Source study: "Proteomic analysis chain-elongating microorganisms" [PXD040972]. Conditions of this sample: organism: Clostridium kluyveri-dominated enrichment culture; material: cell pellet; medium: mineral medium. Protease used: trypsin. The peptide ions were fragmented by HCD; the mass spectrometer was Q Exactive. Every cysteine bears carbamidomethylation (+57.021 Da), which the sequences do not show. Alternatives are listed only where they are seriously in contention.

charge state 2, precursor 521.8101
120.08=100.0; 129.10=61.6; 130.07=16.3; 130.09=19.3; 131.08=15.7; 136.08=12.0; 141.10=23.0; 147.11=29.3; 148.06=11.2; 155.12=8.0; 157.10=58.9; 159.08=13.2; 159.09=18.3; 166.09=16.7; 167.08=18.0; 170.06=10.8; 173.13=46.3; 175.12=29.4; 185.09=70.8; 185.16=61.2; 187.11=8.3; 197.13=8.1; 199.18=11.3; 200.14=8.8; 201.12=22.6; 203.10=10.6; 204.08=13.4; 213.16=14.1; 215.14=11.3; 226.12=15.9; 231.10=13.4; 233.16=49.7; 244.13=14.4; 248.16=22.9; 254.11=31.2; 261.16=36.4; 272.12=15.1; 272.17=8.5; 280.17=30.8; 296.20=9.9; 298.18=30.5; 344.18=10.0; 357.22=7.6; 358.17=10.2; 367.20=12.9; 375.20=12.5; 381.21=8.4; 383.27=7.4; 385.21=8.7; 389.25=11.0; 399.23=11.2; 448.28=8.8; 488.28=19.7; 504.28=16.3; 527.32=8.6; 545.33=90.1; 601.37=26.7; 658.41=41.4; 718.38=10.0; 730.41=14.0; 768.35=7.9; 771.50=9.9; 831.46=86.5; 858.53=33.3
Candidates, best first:
1. SPSILPSITK - 99%
Mods: none
Chemical formula: C47H83N11O15
Theoretical neutral mass: 1041.6070 Da
Precursor error: -1.3 ppm
Explained intensity: 42%
Bonds covered: 7 of 9
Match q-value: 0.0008
Observed mass: 1041.606 Da
Matched peaks: 129.10: y1-H2O+ | 130.09: y1-NH3+ | 147.11: y1+ | 157.10: a2+ | 167.08: b2-H2O+ | 185.09: b2+ | 244.13: a3+ | 248.16: y2+ | 254.11: b3-H2O+ | 272.12: b3+ | 280.17: internal PSI-H2O | 298.18: internal PSI | 357.22: a4+ | 367.20: b4-H2O+ | 385.21: b4+ | 399.23: internal PSIT | 448.28: y4+ | 527.32: y5-H2O+ | 545.33: y5+ | 658.41: y6+ | 771.50: y7+ | 858.53: y8+